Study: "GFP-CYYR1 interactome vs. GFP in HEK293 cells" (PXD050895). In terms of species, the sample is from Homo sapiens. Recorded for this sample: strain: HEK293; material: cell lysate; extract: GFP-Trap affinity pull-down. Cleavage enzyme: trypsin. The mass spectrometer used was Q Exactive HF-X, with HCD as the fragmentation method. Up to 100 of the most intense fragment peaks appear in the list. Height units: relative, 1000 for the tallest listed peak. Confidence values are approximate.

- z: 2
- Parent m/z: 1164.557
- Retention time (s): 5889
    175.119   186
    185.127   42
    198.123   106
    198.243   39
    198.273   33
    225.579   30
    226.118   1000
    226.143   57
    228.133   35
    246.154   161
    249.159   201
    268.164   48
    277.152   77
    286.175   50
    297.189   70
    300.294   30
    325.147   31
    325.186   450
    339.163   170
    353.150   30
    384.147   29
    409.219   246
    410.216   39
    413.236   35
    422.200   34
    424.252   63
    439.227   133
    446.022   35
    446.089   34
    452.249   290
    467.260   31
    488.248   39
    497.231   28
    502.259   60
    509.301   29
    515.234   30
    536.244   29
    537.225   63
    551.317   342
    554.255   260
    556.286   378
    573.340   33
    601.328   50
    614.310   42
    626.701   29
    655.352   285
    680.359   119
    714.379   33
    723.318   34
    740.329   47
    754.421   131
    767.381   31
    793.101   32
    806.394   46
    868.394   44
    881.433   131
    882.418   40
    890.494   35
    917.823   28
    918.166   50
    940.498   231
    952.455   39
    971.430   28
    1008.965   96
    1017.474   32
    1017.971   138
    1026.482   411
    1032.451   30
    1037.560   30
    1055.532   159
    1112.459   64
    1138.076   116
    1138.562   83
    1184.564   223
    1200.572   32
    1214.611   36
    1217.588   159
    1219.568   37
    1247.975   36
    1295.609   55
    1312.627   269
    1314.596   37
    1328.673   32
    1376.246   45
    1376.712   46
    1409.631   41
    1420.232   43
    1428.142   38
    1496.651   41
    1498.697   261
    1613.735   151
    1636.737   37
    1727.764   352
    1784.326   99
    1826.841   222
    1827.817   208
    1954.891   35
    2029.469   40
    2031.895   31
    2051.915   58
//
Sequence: YLPQVNDWQEDWVVFYAR
Conf.: almost certain, 99%
Elemental formula: C111H150N26O30; Calculated mass: 2327.1011 Da; Explained intensity: 62%; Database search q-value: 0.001; From protein: Ketosamine-3-kinase (FN3KRP, Q9HA64); Position in protein: 153-170; Species: Homo sapiens; Precursor neutral mass: 2327.099 Da; Cleavage: one end was not made by the enzyme; Order taken from the database: Y1-L2
Annotated peaks: {"175.119": "y1+", "246.154": "y2+", "409.219": "y3+", "556.286": "y4+", "655.352": "y5+", "754.421": "y6+", "940.498": "y7+", "1055.532": "y8+", "1184.564": "y9+", "1312.627": "y10+", "1498.697": "y11+", "1613.735": "y12+", "1727.764": "y13+", "1826.841": "y14+", "1954.891": "y15+", "2051.915": "y16+", "1026.482": "y16++", "277.152": "b2+", "502.259": "b4+", "601.328": "b5+", "1295.609": "y10-NH3+", "1017.474": "y16-H2O++", "1017.971": "y16-NH3++", "249.159": "a2+", "573.340": "a5+", "198.123": "int(PQ-CO)", "226.118": "int(PQ)", "228.133": "int(QV)", "325.186": "int(PQV)", "439.227": "int(PQVN)", "554.255": "int(PQVND)", "740.329": "int(PQVNDW)"}